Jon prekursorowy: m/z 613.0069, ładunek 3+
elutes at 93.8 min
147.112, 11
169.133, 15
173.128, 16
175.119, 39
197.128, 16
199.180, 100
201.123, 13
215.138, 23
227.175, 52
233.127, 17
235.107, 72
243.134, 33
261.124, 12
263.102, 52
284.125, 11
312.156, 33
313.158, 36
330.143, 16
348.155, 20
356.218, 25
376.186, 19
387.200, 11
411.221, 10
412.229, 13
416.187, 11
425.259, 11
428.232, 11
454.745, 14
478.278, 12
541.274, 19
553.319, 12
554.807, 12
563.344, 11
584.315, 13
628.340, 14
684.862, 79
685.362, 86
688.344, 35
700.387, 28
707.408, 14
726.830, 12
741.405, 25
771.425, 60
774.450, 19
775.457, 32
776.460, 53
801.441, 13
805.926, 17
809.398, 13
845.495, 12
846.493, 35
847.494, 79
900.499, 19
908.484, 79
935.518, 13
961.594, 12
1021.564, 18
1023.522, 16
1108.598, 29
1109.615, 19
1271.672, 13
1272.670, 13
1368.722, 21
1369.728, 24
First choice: ILELPYSIHAFQHLR
Certainty: very strong, 99%
Chemical formula: C87H133N23O21 | Calculated mass: 1836.0046 Da | Mass error: -3.1 ppm | Backbone bonds with an ion: 12 of 14 | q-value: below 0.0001 | From protein: Tetratricopeptide repeat protein 17 (TTC17, Q96AE7) | Stretches of unproven order: H13-L14
Ions assigned: a2 (199.180), y11²⁺ 13C (685.362), y11²⁺ (684.862), y7 (908.484), y6 (771.425), b2 (227.175), y1 (175.119), y9 (1108.598), y5 (700.387), b3 (356.218), y12²⁺ (741.405), y11 13C (1369.728), y11 (1368.722), internal-PYS (348.155), y8 (1021.564), y13²⁺ (805.926), internal-PYS-H2O (330.143), y7²⁺ (454.745), y10 13C (1272.670), y10 (1271.672), y9²⁺ (554.807), y4 (553.319), y3 (425.259)

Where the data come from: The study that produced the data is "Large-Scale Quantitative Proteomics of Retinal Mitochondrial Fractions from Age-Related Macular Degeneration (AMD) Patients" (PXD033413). Species of origin: Homo sapiens. Proteins were cut into peptides with trypsin. Spectra from Orbitrap Fusion Lumos.